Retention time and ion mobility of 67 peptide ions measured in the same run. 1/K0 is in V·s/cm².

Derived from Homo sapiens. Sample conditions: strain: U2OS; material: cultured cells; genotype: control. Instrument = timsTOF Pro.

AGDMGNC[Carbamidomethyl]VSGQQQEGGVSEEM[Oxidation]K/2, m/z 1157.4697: 8.8 min, 1/K0 1.201
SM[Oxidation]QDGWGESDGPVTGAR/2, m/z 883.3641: 12.7 min, 1/K0 1.063
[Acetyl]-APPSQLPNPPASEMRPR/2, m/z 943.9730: 36.2 min, 1/K0 1.148
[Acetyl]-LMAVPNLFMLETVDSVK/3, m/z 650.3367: 37.5 min, 1/K0 0.910
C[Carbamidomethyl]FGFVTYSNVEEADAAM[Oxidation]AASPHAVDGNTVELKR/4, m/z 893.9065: 23.1 min, 1/K0 1.054
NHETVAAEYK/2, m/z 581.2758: 14.0 min, 1/K0 0.919
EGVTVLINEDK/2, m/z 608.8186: 17.1 min, 1/K0 0.938
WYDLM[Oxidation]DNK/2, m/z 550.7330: 13.9 min, 1/K0 0.881
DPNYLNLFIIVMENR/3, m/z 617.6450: 42.4 min, 1/K0 0.890
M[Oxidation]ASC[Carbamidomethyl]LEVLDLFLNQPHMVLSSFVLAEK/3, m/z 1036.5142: 43.1 min, 1/K0 1.064
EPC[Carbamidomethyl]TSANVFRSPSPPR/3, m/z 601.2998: 12.1 min, 1/K0 0.878
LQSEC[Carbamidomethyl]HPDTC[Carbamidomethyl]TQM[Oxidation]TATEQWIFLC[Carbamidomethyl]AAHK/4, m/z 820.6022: 23.0 min, 1/K0 0.992
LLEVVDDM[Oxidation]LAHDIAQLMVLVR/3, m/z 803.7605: 44.8 min, 1/K0 0.966
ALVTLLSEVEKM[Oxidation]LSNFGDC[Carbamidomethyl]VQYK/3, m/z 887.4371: 28.1 min, 1/K0 1.006
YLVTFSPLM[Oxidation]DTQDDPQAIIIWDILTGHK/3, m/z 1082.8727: 42.8 min, 1/K0 1.167
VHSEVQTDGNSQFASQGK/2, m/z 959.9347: 7.3 min, 1/K0 1.135
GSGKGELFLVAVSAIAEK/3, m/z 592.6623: 22.0 min, 1/K0 0.904
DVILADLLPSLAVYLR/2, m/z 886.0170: 45.1 min, 1/K0 1.137
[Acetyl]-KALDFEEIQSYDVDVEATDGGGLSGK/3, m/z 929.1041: 25.1 min, 1/K0 1.026
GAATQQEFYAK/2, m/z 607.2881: 8.6 min, 1/K0 0.931
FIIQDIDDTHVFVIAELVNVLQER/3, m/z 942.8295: 43.9 min, 1/K0 1.040
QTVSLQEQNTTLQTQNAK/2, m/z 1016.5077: 12.9 min, 1/K0 1.172
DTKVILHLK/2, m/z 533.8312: 12.2 min, 1/K0 0.913
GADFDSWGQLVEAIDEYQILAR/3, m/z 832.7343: 41.5 min, 1/K0 1.057
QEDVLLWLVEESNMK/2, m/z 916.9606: 26.5 min, 1/K0 1.207
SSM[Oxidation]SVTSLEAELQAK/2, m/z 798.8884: 20.0 min, 1/K0 1.045
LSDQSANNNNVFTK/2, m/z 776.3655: 10.2 min, 1/K0 1.037
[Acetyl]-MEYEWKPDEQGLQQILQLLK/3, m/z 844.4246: 42.1 min, 1/K0 1.051
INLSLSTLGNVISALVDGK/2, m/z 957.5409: 44.6 min, 1/K0 1.219
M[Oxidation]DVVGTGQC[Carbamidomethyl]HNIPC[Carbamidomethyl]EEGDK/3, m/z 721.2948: 10.7 min, 1/K0 0.873
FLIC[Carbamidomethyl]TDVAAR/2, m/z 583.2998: 19.4 min, 1/K0 0.901
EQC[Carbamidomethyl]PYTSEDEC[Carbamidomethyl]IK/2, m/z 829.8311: 10.5 min, 1/K0 1.048
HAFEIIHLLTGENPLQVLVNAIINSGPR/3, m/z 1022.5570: 46.9 min, 1/K0 1.092
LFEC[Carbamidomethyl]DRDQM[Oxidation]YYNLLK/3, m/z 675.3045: 21.7 min, 1/K0 0.923
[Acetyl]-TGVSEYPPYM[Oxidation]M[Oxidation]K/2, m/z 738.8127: 13.1 min, 1/K0 1.012
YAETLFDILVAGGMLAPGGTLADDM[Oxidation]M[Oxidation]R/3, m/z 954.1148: 41.4 min, 1/K0 1.041
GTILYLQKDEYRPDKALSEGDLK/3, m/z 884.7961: 29.2 min, 1/K0 1.129
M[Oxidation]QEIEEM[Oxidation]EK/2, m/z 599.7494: 1.2 min, 1/K0 0.912
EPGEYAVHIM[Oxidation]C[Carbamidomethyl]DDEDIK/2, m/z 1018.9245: 15.8 min, 1/K0 1.178
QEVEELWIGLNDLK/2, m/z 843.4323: 30.4 min, 1/K0 1.086
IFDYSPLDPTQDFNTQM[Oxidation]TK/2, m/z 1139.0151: 24.9 min, 1/K0 1.236
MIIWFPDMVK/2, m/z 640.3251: 32.4 min, 1/K0 0.943
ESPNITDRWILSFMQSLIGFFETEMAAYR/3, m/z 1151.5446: 47.2 min, 1/K0 1.109
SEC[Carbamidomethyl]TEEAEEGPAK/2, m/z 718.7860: 3.3 min, 1/K0 0.961
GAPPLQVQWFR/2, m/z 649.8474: 25.1 min, 1/K0 0.942
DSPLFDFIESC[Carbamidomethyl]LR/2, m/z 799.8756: 39.2 min, 1/K0 1.029
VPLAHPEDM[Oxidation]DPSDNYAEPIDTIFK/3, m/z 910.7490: 25.4 min, 1/K0 1.000
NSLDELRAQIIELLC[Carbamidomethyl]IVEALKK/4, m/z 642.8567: 46.9 min, 1/K0 0.933
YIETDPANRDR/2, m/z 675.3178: 5.7 min, 1/K0 0.953
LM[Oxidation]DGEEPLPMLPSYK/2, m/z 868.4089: 23.6 min, 1/K0 1.095
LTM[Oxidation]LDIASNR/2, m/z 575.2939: 14.1 min, 1/K0 0.911
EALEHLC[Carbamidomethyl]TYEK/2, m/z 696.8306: 11.7 min, 1/K0 0.995
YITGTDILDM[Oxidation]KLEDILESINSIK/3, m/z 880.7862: 41.6 min, 1/K0 1.018
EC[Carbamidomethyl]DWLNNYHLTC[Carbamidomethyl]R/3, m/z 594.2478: 20.1 min, 1/K0 0.878
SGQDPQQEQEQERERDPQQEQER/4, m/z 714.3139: 5.4 min, 1/K0 0.859
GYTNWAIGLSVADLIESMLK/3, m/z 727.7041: 47.0 min, 1/K0 0.961
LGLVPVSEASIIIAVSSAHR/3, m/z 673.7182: 33.5 min, 1/K0 0.972
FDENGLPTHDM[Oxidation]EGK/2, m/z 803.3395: 10.2 min, 1/K0 1.040
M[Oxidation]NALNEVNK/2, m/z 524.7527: 5.7 min, 1/K0 0.867
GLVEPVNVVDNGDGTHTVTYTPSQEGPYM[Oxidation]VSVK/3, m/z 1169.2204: 23.1 min, 1/K0 1.115
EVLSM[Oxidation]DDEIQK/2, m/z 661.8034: 10.4 min, 1/K0 0.955
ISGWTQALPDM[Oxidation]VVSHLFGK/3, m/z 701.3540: 32.7 min, 1/K0 0.965
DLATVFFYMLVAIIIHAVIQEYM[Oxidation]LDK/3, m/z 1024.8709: 47.6 min, 1/K0 1.203
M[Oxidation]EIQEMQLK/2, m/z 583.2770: 13.7 min, 1/K0 0.913
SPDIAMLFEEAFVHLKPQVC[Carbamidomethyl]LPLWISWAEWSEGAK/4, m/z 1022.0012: 46.9 min, 1/K0 1.031
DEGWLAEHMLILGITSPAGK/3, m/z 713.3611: 34.0 min, 1/K0 0.970
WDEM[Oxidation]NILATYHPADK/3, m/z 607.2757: 20.1 min, 1/K0 0.897